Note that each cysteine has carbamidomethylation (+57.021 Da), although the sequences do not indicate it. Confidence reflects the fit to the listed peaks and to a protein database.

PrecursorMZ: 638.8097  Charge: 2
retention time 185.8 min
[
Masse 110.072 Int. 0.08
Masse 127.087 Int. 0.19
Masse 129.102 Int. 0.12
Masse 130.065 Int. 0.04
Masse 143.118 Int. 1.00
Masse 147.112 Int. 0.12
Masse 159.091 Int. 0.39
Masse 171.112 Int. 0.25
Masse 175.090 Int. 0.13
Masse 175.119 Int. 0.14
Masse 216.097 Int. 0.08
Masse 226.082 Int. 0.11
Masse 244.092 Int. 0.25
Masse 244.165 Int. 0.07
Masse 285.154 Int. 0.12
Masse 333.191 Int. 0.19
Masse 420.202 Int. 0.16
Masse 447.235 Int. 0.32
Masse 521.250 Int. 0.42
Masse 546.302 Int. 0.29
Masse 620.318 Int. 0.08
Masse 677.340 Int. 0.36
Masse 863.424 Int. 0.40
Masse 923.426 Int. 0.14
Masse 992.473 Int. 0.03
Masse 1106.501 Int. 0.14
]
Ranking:
1. GINEWMVNWK, confident
Mods: none | Elemental formula: C59H85N15O15S | Error: -1.7 ppm | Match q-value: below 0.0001 | From protein: Ribonuclease HI (rnhA, Q88FF5) | Observed mass: 1275.605 Da | Order not shown by the fragments: G1-I2
Assignments:
y_1-18: 129.102
a_2: 143.118
y_1: 147.112
imm W: 159.091
b_2: 171.112
NE-28 internal: 216.097
NE-18 internal: 226.082
NE internal: 244.092
b_3: 285.154
y_2: 333.191
y_3: 447.235
y_4: 546.302
y_5: 677.340
y_6: 863.424
y_7: 992.473
y_8: 1106.501
Looks chimeric with: AMDEGVTWVDSTVTGMGR (3+, m/z 637.96): y_1 175.119, y_4 420.202, y_5 521.250, y_6 620.318, y_9 923.426

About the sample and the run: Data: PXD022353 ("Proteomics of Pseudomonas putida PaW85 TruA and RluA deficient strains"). The sample was sourced from Pseudomonas putida KT2440. Sample conditions: strain: PaW85 (KT2440 isogenic); material: whole cells; genotype: wild type; medium: M9 glucose + casamino acids; time: mid-log phase. Digestion enzyme: trypsin. Instrument used: LTQ Orbitrap XL.